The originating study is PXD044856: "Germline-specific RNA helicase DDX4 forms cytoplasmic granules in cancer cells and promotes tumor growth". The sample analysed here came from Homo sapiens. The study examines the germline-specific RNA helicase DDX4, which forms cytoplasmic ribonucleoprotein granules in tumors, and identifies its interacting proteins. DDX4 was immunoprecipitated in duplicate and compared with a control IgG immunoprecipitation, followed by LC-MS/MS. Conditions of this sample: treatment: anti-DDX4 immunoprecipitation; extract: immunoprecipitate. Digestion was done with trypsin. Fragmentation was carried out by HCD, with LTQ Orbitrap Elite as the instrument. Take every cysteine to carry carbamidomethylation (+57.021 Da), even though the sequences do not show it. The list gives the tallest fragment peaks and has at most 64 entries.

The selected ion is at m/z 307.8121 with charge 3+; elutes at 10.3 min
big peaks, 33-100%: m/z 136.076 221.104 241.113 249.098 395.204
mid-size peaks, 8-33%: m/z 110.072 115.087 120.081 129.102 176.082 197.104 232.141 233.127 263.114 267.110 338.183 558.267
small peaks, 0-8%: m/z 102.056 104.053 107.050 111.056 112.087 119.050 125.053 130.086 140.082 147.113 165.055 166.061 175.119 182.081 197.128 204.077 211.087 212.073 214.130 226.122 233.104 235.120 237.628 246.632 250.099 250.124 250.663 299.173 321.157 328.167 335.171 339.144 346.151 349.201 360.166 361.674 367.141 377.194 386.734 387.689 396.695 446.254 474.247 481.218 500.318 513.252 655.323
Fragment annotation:
y1 +Y 182.081
y2 +R 338.183
y3 +G 395.204
y4 +Y 558.267
y5 +P 655.323
y5²⁺ 328.167
y6²⁺ +H 396.695
b2 +EH 267.110
y2-NH3 321.157
y3-H2O 377.194
b2-H2O 249.098
b2-H2O²⁺ 125.053
b3-H2O 346.151
b6-H2O²⁺ 361.674
a1 102.056
int GR 214.130
int HP 235.120
int PYGR 474.247
imm H 110.072
imm R-NH3 112.087
imm Y 136.076
Candidate peptides:
- EHPYGRY	0.99
PTMs: none
Elemental formula: C42H56N12O12
Intensity explained: 57%
Bond coverage: 6 of 6
Measured neutral mass: 920.414 Da